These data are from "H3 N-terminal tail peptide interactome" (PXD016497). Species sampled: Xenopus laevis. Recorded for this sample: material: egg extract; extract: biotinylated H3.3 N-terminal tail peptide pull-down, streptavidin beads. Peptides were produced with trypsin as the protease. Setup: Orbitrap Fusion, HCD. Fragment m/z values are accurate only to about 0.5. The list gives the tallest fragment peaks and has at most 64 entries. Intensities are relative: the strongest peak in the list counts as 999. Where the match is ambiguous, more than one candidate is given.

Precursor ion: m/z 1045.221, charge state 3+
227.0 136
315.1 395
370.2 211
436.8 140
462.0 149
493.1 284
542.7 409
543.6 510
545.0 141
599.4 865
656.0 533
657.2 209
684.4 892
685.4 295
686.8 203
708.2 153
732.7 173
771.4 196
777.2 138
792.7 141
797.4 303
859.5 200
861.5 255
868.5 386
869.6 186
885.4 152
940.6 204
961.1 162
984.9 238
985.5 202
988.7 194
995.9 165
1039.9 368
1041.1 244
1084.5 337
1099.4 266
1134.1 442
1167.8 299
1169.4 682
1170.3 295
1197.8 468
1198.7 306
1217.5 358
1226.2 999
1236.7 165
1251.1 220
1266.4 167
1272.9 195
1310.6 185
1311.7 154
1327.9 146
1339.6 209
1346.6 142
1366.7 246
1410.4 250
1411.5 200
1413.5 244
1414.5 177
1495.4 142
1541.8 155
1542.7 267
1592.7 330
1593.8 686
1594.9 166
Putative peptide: YQSHREAIVILCKPEAELNAAIPSANPAK (confidence 99%)
PTMs: none | Chemical formula: C138H225N39O42S | Calculated monoisotopic mass: 3132.6390 Da | Bonds covered: 12 of 28 | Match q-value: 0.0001 | Order taken from the database: Y1-A7, C12-K13, P14-E15, A16-N19, P23-N26, P27-K29
Assigned peaks: 684.4 y7, 599.4 b10++, 1169.4 b21++, 656.0 b11++, 1197.8 b10, 1134.1 b20++, 542.7 b9++, 315.1 y3, 868.5 y9, 1084.5 b9, 1592.7 y16, 1198.7 b10 isotope, 797.4 y8, 685.4 y7 isotope, 493.1 b8++, 1410.4 b26++, 1366.7 y14, 1413.5 b12 or y27-NH3++, 984.9 b17++ or y28-H2O+++, 940.6 b26+++, 985.5 b8, 771.4 b13++, 869.6 y9 isotope, 1310.6 b11, 732.7 b19+++, 1541.8 b13, 1311.7 b11 isotope, 436.8 b7++